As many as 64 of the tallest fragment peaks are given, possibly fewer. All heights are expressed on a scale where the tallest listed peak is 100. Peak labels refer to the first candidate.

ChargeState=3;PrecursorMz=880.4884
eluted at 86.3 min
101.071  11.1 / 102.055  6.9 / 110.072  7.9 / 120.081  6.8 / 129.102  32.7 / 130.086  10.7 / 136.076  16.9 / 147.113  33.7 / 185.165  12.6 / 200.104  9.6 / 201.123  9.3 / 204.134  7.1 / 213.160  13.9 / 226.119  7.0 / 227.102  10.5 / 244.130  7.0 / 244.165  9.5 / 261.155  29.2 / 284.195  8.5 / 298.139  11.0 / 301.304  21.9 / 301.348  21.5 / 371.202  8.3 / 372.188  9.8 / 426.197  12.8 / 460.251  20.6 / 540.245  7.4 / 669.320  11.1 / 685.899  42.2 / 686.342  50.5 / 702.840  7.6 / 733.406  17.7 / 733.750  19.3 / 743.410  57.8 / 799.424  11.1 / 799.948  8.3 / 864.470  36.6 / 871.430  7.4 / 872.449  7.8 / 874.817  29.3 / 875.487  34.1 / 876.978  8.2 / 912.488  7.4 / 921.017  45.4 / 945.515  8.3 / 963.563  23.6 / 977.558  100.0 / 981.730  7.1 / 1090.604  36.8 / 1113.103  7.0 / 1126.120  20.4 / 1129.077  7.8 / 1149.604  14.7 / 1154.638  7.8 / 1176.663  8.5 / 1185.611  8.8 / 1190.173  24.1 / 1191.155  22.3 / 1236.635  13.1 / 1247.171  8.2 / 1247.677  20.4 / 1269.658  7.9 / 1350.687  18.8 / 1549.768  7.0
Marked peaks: 101.071 = immonium Q, 102.055 = immonium E, 129.102 = y1-H2O+, 130.086 = y1-NH3+, 136.076 = immonium Y, 147.113 = y1+, 200.104 = internal-AQ, 227.102 = internal-PE, 244.130 = y2-NH3+, 261.155 = y2+, 298.139 = internal-PEA, 371.202 = y3-H2O+, 372.188 = y3-NH3+, 426.197 = internal-PEAQ, 460.251 = y4+, 669.320 = y6-NH3+, 685.899 = b12++, 686.342 = y6+, 743.410 = b13++, 799.424 = y7+, 799.948 = b14++, 864.470 = b15++, 874.817 = precursor-NH3+++, 912.488 = b16-NH3++, 921.017 = b16++, 977.558 = b17++, 1090.604 = b19++, 1126.120 = b20++, 1129.077 = y20++, 1154.638 = y10+, 1247.171 = b22++, 1247.677 = b22++ iso1, 1269.658 = y11+
Assignment: IRIIAQRIYGADDIELLPEAQNK - confident
Precursor mass error: -0.3 ppm
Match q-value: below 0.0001
From protein: C-1-tetrahydrofolate synthase, cytoplasmic (Mthfd1, Q922D8)
Residues: 826-848
Species: Mus musculus
Measured neutral mass: 2638.443 Da

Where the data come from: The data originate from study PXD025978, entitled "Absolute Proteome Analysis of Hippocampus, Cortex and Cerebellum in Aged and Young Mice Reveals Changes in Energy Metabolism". The sample material stems from Mus musculus. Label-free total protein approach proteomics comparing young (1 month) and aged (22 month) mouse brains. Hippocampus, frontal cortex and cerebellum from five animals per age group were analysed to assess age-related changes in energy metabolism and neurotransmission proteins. The protease used was trypsin. Note that the data were acquired on Q Exactive HF with HCD fragmentation.